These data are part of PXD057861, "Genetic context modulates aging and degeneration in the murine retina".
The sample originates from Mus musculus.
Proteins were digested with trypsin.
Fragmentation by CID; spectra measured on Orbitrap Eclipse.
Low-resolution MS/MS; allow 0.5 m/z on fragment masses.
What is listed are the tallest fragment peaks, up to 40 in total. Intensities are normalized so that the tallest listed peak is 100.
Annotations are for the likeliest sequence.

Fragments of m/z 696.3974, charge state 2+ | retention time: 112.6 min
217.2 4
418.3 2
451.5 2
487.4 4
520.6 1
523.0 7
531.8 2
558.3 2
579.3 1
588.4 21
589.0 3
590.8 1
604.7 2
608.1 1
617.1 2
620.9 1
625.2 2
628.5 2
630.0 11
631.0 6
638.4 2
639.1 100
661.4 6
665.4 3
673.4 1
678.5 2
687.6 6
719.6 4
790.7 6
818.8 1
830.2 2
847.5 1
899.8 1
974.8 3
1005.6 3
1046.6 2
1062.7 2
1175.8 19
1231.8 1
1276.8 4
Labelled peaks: 217.2 is y(2) | 418.3 is b(1) | 588.4 is b(3)-H2O | 687.6 is precursor-H2O 2+ | 719.6 is b(4) | 790.7 is b(5) | 847.5 is b(6) | 974.8 is y(11) | 1005.6 is b(8) | 1062.7 is b(9) | 1175.8 is b(10) | 1276.8 is b(11)
Matches: {"(tmtpro)-LGMIAGGTGITP": "99%"}
Backbone bonds with an ion: 8 of 11 | Precursor neutral mass: 1390.780 Da | Specificity: one end was not made by the enzyme